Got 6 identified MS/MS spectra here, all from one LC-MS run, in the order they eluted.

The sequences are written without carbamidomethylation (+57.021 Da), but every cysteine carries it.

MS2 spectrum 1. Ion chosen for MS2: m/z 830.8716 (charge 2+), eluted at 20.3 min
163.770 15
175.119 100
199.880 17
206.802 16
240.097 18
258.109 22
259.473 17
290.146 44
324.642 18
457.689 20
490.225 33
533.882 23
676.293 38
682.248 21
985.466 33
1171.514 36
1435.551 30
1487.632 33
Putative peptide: EQLREEAEGEAEDR
ID confidence: 90%
Could also be: none close
Explained intensity: 61%; Bond coverage: 5 of 13; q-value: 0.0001; Residues whose order the peaks leave open: E1-Q2, L3-E8, G9-E10, A11-E12
Annotation:
y1 175.119
b2-H2O 240.097
b2 258.109
y2 290.146
y4 490.225
y6 676.293
b8 985.466
b10 1171.514

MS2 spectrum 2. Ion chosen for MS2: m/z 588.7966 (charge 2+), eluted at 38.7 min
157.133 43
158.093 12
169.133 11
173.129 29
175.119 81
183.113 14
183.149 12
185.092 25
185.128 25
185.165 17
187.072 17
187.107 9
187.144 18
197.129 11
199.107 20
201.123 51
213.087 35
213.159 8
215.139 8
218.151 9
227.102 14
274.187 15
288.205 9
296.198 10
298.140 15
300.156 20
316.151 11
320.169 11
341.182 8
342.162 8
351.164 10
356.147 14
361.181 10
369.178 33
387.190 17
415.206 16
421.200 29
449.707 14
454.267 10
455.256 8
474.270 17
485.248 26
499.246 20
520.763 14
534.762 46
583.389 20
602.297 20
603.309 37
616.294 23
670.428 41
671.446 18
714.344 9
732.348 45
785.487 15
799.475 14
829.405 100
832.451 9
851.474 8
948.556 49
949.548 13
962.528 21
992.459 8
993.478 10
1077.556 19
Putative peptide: ALYPEELADR
ID confidence: 99%
Could also be: none close
Explained intensity: 33%; Bond coverage: 7 of 9; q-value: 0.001; Residues whose order the peaks leave open: A1-L2, A8-D9
Annotation:
a2 157.133
y1-NH3 158.093
y1 175.119
b2 185.128
internal LAD 300.156
internal PEE 356.147
y3 361.181
y7^2 415.206
y4 474.270
y5 603.309
y6-H2O 714.344
y6 732.348
y7 829.405
y8 992.459

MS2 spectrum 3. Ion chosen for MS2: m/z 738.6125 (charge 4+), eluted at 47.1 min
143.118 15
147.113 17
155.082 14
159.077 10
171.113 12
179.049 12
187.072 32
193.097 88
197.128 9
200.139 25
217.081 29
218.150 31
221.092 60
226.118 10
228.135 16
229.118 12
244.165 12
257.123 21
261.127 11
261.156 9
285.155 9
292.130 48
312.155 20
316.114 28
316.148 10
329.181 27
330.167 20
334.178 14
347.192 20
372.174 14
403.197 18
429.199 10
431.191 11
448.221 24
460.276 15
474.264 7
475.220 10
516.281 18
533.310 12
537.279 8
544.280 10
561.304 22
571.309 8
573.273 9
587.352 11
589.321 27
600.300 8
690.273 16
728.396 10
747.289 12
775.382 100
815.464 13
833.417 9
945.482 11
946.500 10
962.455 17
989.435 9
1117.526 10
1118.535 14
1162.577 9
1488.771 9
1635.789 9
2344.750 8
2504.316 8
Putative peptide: GYAANLKDEINKPGFSEGDGLGEEIEAK
ID confidence: 90%
Could also be: none close
Explained intensity: 65%; Bond coverage: 12 of 27; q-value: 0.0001; Residues whose order the peaks leave open: G1-Y2, A4-D8, I10-E17, G18-D19, G20-L21, G22-E23
Annotation:
internal GL-CO 143.118
y1 147.113
internal PG 155.082
internal EG-CO 159.077
internal GL 171.113
internal EG 187.072
a2 193.097
y2-H2O 200.139
internal SE 217.081
y2 218.150
b2 221.092
internal NL 228.135
internal AAN 257.123
b3 292.130
internal GEE 316.114
y3-H2O 329.181
y3-NH3 330.167
y3 347.192
internal EEI 372.174
internal LGEE 429.199
y4 460.276
y5-H2O 571.309
b6-NH3 573.273
y5 589.321
y7 775.382
b8 833.417
y9 945.482
b9 962.455
y11 1117.526
y11 13C 1118.535

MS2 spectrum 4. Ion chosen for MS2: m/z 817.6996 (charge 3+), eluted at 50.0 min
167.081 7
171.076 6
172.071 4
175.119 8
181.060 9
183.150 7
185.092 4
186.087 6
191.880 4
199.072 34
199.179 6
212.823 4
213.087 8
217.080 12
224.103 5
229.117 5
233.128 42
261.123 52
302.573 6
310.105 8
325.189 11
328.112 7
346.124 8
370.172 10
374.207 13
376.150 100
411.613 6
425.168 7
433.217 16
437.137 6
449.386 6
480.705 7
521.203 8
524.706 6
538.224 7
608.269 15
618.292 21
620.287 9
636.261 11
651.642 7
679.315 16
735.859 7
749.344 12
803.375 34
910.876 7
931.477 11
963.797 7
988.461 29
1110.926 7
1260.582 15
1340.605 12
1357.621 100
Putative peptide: [+42.0106]-SSEPYDPYIPSGQGQGQGQGNSR
ID confidence: 90%
Could also be: none close
Explained intensity: 74%; Bond coverage: 10 of 22; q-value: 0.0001; Residues whose order the peaks leave open: S1-S2, P4-Y8, S11-Q13, G14-Q15, G16-Q17, G18-Q19, G20-S22
Annotation:
internal PS-H2O 167.081
internal GN 172.071
y1 175.119
internal PS 185.092
internal GQ 186.087
b2-H2O 199.072
internal DP 213.087
b2 217.080
internal PY-CO 233.128
internal PY 261.123
b3-H2O 328.112
b3 346.124
internal PSGQ 370.172
internal PYI 374.207
internal PYD 376.150
b4-H2O 425.168
y4 433.217
y6 618.292
y14^2 679.315
y15^2 735.859
y8 803.375
y10 988.461
y13 1260.582
y14-NH3 1340.605
y14 1357.621

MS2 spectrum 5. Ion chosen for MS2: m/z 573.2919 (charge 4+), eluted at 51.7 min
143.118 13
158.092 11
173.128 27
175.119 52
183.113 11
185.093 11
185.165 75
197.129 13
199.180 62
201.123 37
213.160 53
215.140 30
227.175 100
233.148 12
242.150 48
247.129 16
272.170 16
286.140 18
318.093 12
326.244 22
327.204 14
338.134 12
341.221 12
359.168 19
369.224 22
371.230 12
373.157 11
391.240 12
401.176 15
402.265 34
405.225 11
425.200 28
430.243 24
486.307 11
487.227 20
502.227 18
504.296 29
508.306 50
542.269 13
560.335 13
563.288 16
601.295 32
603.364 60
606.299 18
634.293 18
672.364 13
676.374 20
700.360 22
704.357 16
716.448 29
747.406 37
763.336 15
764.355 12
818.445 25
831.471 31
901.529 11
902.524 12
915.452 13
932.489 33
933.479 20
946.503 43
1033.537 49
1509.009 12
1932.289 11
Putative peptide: REDTVVVYDSHELGIFSAPR
ID confidence: 90%
Could also be: none close
Explained intensity: 15%; Bond coverage: 8 of 19; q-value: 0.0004; Residues whose order the peaks leave open: R1-D3, V7-L13, G14-F16, S17-A18
Annotation:
y1-NH3 158.092
y1 175.119
y2 272.170
b3 401.176
y4 430.243
b4 502.227
b5 601.295
a6 672.364
b6 700.360
y7 747.406
Probably co-isolated: LSDDLVVVMR (2+, m/z 573.81): b2 201.123, y3 405.225, y4 504.296, y5 603.364, y6 716.448, y7 831.471, y8 946.503, y9 1033.537

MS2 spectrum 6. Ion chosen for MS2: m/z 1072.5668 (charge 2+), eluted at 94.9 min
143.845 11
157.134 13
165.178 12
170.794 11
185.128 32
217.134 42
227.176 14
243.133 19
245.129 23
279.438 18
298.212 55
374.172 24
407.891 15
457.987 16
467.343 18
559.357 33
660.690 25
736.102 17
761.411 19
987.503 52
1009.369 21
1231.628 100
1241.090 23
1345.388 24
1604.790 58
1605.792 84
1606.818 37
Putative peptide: LALLEPFEPFPESDLTGLR
ID confidence: 90%
Could also be: none close
Explained intensity: 70%; Bond coverage: 7 of 18; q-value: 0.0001; Residues whose order the peaks leave open: L1-A2, L4-E5, P6-E8, P9-F10, P11-E12, S13-D14, L15-R19
Annotation:
a2 157.134
b2 185.128
internal PF-CO 217.134
internal LL 227.176
internal LE 243.133
internal PF 245.129
b3 298.212
internal EPF 374.172
y5 559.357
y7 761.411
y9 987.503
y11 1231.628
y14 1604.790
y14 13C 1605.792

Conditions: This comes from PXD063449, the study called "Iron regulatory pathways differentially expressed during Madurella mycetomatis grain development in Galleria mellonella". The biological material was derived from Madurella mycetomatis. Conditions of this sample: strain: MM55; material: mycelia; treatment: iron limitation; time: 7 days; medium: iron-deplete yeast nitrogen base with glucose and glutamine, pH 6.5; extract: SDS lysate, FASP tryptic digest. Proteolytic enzyme: trypsin. Fragmentation was carried out by HCD, with Q Exactive as the instrument.